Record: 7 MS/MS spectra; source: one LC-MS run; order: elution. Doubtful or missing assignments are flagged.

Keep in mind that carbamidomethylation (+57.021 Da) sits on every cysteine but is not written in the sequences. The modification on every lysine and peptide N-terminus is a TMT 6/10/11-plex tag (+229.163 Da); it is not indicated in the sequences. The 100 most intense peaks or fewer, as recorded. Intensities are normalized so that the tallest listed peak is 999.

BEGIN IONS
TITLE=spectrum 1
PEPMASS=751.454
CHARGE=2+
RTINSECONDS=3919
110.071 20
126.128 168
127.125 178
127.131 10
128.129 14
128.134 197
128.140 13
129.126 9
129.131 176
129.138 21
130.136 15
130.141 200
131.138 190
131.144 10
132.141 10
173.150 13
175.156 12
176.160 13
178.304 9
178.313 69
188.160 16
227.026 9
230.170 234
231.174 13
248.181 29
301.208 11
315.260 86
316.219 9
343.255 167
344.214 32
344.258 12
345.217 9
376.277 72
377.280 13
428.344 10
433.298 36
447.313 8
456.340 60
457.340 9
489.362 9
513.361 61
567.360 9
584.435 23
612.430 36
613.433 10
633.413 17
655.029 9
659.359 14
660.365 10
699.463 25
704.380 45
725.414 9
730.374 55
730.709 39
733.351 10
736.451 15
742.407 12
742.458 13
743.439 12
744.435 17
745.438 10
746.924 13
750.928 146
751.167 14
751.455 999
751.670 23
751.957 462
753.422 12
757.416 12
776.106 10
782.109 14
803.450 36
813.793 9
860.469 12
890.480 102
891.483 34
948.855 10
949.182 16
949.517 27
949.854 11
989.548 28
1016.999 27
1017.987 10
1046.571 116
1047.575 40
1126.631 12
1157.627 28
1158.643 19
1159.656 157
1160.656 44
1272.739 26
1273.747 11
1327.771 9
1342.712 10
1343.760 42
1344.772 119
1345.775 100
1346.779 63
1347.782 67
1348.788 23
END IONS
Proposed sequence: IIGVSVD(-18.01)SSGK, 45% or IIGVSVDS(-18.01)SGK, 20% or IIGVSVDSS(-18.01)GK, 20%
The peaks do not settle the modification site.
Ion assignments (top candidate):
* 126.128 = reporter
* 127.125 = reporter
* 127.131 = reporter
* 128.129 = reporter
* 128.134 = reporter
* 128.140 = reporter
* 129.126 = reporter
* 129.131 = reporter
* 129.138 = reporter
* 130.136 = reporter
* 130.141 = reporter
* 131.138 = reporter
* 131.144 = reporter
* 132.141 = reporter isotope
* 230.170 = tag ion
* 231.174 = tag ion isotope
* 315.260 = a1
* 343.255 = b1
* 344.258 = b1 isotope
* 376.277 = y1
* 377.280 = y1 isotope
* 428.344 = a2
* 433.298 = y2
* 456.340 = b2
* 457.340 = b2 isotope
* 513.361 = b3
* 584.435 = a4
* 612.430 = b4
* 613.433 = b4 isotope
* 699.463 = b5
* 704.380 = y5
* 751.455 = p^2
* 751.957 = p^2 isotope
* 803.450 = y6
* 890.480 = y7
* 891.483 = y7 isotope
* 989.548 = y8
* 1046.571 = y9
* 1047.575 = y9 isotope
* 1126.631 = b10
* 1159.656 = y10
* 1160.656 = y10 isotope

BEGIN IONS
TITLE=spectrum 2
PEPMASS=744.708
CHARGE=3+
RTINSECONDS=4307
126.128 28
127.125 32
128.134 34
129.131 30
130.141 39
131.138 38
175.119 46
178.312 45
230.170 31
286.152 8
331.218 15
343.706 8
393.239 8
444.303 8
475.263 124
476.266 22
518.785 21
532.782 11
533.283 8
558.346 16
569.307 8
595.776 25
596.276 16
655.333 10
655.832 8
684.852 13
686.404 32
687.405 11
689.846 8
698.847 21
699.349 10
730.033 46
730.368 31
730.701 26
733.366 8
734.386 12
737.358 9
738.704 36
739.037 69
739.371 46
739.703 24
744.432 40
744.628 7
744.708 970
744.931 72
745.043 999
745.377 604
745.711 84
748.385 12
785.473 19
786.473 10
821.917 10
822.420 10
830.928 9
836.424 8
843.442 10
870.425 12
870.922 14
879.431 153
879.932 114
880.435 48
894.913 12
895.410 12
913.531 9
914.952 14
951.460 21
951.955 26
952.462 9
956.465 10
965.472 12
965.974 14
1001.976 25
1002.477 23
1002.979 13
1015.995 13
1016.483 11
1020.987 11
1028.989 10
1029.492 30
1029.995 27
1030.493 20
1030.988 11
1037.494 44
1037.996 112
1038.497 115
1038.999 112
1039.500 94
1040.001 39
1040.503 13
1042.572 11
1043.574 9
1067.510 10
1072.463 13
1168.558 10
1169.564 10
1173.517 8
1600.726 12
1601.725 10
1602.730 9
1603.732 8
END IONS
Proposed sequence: TINQVQETGSSVFDATQR, carrying a sodium ion in place of a proton (+21.982 Da) at an undetermined site, 90%
Ion assignments:
* 126.128 = reporter
* 127.125 = reporter
* 128.134 = reporter
* 129.131 = reporter
* 130.141 = reporter
* 131.138 = reporter
* 175.119 = y1
* 230.170 = tag ion
* 286.152 = y2-NH3
* 331.218 = b1
* 444.303 = b2
* 475.263 = y4
* 476.266 = y4 isotope
* 558.346 = b3
* 686.404 = b4
* 687.405 = b4 isotope
* 737.358 = y6
* 738.704 = p-H2O^3
* 739.037 = p-NH3^3
* 739.371 = p-NH3^3 isotope
* 739.703 = p-NH3^3 2nd isotope
* 744.708 = p^3
* 745.043 = p^3 isotope
* 745.377 = p^3 2nd isotope
* 745.711 = p^3 3rd isotope
* 785.473 = b5
* 786.473 = b5 isotope
* 836.424 = y7
* 894.913 = y16^2
* 895.410 = y16^2 isotope
* 913.531 = b6
* 951.460 = y17^2
* 951.955 = y17^2 isotope
* 952.462 = y17^2 2nd isotope
* 1067.510 = y10
* 1168.558 = y11
* 1169.564 = y11 isotope

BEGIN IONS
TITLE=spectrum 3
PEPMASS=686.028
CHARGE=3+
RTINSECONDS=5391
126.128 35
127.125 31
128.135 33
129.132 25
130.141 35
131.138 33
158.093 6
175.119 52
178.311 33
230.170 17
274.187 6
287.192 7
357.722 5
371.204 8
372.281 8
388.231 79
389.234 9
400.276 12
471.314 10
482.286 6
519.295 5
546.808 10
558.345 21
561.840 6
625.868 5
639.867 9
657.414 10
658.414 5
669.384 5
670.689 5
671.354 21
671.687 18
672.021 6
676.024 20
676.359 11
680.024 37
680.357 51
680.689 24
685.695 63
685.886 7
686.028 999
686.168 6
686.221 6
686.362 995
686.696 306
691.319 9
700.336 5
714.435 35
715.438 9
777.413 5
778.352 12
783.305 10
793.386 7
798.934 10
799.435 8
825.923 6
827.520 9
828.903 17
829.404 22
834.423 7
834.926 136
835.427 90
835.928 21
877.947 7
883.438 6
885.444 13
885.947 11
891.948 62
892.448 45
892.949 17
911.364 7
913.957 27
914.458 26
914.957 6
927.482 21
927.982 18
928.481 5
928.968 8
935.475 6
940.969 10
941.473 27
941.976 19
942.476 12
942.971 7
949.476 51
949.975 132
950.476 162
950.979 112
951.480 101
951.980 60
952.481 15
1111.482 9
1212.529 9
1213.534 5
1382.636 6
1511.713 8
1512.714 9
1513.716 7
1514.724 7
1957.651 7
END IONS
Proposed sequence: no peptide assigned

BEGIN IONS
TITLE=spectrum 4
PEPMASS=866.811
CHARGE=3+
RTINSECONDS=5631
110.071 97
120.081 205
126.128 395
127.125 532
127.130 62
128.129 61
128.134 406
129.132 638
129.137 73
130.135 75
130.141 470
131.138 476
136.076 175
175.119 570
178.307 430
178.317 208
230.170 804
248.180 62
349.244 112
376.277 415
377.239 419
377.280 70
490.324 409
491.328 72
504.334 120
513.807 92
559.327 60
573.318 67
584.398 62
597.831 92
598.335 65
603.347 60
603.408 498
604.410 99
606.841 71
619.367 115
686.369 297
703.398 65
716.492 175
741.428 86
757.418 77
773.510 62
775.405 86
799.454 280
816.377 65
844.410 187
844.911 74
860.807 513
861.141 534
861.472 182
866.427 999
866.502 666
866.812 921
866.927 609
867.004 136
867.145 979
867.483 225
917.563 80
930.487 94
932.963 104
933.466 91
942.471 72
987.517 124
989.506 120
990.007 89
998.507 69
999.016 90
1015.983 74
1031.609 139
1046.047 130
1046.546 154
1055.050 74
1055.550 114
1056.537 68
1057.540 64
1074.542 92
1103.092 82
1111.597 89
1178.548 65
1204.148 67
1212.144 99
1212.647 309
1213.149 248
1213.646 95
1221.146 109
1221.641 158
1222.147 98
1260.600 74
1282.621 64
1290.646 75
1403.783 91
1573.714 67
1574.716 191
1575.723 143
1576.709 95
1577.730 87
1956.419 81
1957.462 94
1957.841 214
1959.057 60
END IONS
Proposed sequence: FILIGSGNPEEGELRP(+15.99)QLLDR, 65% or another sequence or form, 35%
Ion assignments:
* 120.081 = Imm-F
* 126.128 = reporter
* 127.125 = reporter
* 127.130 = reporter
* 128.129 = reporter
* 128.134 = reporter
* 129.132 = reporter
* 129.137 = reporter
* 130.135 = reporter
* 130.141 = reporter
* 131.138 = reporter
* 175.119 = y1
* 230.170 = tag ion
* 349.244 = a1
* 377.239 = b1
* 490.324 = b2
* 491.328 = b2 isotope
* 513.807 = y8^2
* 597.831 = y10-H2O^2
* 598.335 = y10-H2O^2 isotope
* 603.408 = b3
* 604.410 = b3 isotope
* 606.841 = y10^2
* 716.492 = b4
* 757.418 = y6
* 773.510 = b5
* 775.405 = y13-H2O^2
* 860.807 = p-H2O^3
* 861.141 = p-H2O^3 isotope
* 861.472 = p-H2O^3 2nd isotope
* 866.812 = p^3
* 867.145 = p^3 isotope
* 867.483 = p^3 2nd isotope
* 917.563 = b7
* 932.963 = y17-H2O^2
* 933.466 = y17-H2O^2 isotope
* 989.506 = y18-H2O^2
* 990.007 = y18-H2O^2 isotope
* 998.507 = y18^2
* 999.016 = y18^2 isotope
* 1031.609 = b8
* 1046.047 = y19-H2O^2
* 1046.546 = y19-H2O^2 isotope
* 1055.050 = y19^2
* 1055.550 = y19^2 isotope
* 1103.092 = y20-NH3^2
* 1111.597 = y20^2
* 1204.148 = b20-NH3^2

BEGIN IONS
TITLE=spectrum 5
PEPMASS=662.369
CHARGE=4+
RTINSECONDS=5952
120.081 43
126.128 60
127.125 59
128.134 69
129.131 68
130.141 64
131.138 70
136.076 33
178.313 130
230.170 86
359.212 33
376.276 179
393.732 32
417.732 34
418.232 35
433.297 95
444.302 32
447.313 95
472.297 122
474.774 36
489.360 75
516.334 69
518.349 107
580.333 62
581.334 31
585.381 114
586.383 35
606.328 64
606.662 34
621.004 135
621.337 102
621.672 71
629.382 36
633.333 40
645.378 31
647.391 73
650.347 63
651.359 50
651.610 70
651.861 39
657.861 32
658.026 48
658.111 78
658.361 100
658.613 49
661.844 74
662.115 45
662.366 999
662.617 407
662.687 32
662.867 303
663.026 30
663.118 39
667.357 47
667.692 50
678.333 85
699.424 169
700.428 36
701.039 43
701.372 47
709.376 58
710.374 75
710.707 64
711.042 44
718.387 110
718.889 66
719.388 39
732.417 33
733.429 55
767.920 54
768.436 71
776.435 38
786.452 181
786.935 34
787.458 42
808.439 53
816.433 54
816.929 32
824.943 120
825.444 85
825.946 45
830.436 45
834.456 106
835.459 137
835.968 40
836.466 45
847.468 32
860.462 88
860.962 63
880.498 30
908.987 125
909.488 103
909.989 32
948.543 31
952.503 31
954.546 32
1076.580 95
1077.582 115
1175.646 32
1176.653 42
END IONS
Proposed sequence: none found

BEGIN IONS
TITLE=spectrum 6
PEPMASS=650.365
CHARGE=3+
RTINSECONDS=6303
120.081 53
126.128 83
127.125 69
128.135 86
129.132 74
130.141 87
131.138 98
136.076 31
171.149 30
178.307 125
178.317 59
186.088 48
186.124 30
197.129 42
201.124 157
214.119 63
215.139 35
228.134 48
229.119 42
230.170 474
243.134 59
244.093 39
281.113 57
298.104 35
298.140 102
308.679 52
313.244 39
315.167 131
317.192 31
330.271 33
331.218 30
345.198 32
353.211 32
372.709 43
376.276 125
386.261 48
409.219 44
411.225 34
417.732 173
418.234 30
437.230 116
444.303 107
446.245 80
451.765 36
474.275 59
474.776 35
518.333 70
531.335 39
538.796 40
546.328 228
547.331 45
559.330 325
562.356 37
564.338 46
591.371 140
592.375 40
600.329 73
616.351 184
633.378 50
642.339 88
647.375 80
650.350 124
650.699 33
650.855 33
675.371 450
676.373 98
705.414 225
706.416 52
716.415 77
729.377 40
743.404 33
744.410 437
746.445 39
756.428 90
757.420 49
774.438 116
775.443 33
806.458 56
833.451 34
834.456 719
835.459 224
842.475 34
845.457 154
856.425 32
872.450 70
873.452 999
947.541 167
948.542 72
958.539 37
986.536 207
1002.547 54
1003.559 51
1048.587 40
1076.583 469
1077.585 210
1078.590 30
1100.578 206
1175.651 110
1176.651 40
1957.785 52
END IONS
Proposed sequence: TLFNELEVVE(-18.01)GMK, 90%
Ion assignments:
* 120.081 = Imm-F
* 126.128 = reporter
* 127.125 = reporter
* 128.135 = reporter
* 129.132 = reporter
* 130.141 = reporter
* 131.138 = reporter
* 230.170 = tag ion
* 331.218 = b1
* 376.276 = y1
* 444.303 = b2
* 546.328 = y3-H2O
* 547.331 = y3-H2O isotope
* 564.338 = y3
* 591.371 = b3
* 592.375 = b3 isotope
* 675.371 = y4
* 676.373 = y4 isotope
* 705.414 = b4
* 706.416 = b4 isotope
* 756.428 = y5-H2O
* 774.438 = y5
* 775.443 = y5 isotope
* 806.458 = a5
* 834.456 = b5
* 835.459 = b5 isotope
* 947.541 = b6
* 948.542 = b6 isotope
* 1002.547 = y7
* 1003.559 = y7 isotope
* 1048.587 = a7
* 1076.583 = b7
* 1077.585 = b7 isotope
* 1078.590 = b7 2nd isotope
* 1175.651 = b8
* 1176.651 = b8 isotope

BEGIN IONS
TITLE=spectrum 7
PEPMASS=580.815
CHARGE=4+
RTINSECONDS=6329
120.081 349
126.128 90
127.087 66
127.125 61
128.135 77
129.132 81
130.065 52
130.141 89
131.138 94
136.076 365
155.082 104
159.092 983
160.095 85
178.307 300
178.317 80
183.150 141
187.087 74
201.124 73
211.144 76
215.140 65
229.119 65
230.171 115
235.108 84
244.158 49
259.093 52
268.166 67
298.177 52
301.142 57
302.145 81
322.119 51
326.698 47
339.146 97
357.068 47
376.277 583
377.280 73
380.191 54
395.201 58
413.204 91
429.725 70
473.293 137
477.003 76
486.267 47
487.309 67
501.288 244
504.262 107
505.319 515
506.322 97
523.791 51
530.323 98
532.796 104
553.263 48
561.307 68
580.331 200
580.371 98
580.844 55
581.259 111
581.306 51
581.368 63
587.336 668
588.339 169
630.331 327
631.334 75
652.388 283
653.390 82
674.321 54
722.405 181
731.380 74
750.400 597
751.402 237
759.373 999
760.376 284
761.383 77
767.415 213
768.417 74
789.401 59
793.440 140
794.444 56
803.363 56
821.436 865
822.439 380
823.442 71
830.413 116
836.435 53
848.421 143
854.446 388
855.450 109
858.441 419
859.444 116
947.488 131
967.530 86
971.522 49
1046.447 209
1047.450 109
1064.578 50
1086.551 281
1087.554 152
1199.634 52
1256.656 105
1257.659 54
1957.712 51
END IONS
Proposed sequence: N(+0.98)GVEEVLDLGPLSDFEK, 95%
Ion assignments:
* 120.081 = Imm-F
* 126.128 = reporter
* 127.087 = int GP-CO
* 127.125 = reporter
* 128.135 = reporter
* 129.132 = reporter
* 130.141 = reporter
* 131.138 = reporter
* 155.082 = int GP
* 183.150 = int PL-CO
* 201.124 = int LS
* 211.144 = int PL
* 229.119 = int VE
* 230.171 = tag ion
* 244.158 = y2-H2O^2
* 259.093 = int EE
* 268.166 = int LGP
* 298.177 = int PLS
* 326.698 = y3^2
* 376.277 = y1
* 377.280 = y1 isotope
* 413.204 = int PLSD
* 473.293 = a3
* 487.309 = y2-H2O
* 501.288 = b3
* 505.319 = y2
* 506.322 = y2 isotope
* 523.791 = y7-H2O^2
* 532.796 = y7^2
* 561.307 = y8^2
* 630.331 = b4
* 631.334 = b4 isotope
* 652.388 = y3
* 653.390 = y3 isotope
* 731.380 = a5
* 759.373 = b5
* 760.376 = b5 isotope
* 761.383 = b5 2nd isotope
* 767.415 = y4
* 768.417 = y4 isotope
* 836.435 = y5-H2O
* 854.446 = y5
* 855.450 = y5 isotope
* 858.441 = b6
* 859.444 = b6 isotope
* 967.530 = y6
* 971.522 = b7
* 1064.578 = y7
* 1086.551 = b8
* 1087.554 = b8 isotope
* 1199.634 = b9
* 1256.656 = b10
* 1257.659 = b10 isotope

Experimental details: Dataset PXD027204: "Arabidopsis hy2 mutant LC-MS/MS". This sample is of Arabidopsis thaliana origin. Sample details: strain: Col-4; material: seedlings; genotype: wild type; medium: half-strength Murashige and Skoog, 1% sucrose, agar; fraction: 5. Proteolysis: trypsin. Data were collected with HCD fragmentation on Orbitrap Fusion Lumos.